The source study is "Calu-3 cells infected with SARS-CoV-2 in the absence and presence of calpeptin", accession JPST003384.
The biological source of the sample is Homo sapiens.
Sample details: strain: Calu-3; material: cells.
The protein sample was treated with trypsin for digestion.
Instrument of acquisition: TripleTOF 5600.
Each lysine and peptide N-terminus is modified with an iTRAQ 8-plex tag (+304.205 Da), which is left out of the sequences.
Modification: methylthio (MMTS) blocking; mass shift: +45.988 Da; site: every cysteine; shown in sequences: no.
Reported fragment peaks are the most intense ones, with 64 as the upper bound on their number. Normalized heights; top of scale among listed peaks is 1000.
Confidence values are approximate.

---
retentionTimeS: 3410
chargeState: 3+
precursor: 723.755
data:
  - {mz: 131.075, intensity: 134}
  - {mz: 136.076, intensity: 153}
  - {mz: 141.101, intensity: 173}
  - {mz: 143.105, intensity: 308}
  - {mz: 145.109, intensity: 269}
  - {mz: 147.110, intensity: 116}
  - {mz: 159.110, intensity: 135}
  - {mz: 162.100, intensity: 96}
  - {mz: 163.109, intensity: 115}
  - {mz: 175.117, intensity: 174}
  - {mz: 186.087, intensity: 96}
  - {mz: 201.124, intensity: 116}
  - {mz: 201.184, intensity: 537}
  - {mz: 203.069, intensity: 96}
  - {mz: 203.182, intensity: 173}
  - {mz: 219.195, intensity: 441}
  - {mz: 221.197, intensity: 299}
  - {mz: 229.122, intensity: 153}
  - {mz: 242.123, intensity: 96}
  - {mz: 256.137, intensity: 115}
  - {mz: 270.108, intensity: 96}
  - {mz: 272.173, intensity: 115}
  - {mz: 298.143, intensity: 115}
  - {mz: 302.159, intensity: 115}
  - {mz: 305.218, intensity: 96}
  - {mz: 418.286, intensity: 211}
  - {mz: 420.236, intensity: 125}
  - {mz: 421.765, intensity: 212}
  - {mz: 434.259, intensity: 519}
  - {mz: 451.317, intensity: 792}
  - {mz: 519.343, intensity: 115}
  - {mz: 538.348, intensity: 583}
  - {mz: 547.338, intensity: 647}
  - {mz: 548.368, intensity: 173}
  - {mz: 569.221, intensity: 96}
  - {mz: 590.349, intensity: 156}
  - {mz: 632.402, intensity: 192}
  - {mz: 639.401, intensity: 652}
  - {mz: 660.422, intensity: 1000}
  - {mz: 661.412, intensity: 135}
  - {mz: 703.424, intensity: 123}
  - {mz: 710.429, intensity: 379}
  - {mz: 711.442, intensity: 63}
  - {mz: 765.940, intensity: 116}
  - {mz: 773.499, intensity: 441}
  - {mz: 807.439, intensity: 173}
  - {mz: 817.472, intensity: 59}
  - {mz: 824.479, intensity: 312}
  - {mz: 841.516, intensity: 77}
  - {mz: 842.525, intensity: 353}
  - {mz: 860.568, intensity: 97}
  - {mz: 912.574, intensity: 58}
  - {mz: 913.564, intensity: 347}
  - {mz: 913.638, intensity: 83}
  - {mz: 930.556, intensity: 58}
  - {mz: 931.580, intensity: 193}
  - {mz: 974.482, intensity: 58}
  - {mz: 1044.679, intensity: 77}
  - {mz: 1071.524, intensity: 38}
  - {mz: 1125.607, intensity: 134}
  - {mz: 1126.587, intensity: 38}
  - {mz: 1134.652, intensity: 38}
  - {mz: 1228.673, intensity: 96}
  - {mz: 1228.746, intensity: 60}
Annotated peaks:
451.317: y1 +K
538.348: y2 +S
639.401: y3 +T
710.429: y4 +A
824.479: y5 +N
1125.607: y8 +DSV
434.259: b1 +E
547.338: b2 +L
660.422: b3 +L
773.499: b4 +L
931.580: b6 +SA
1044.679: b7 +I
807.439: y5-NH3
842.525: b5-H2O
913.564: b6-H2O
519.343: a2
186.087: internal-NA
201.124: internal-LS
Ranked matches:
1. ELLLSAIDSVNATSK 99%
Backbone bonds with an ion: 11 of 14
Protein match: 28S rRNA (cytosine(4447)-C(5))-methyltransferase (NOP2, P46087)
Residues whose order the peaks leave open: S5-A6, D8-V10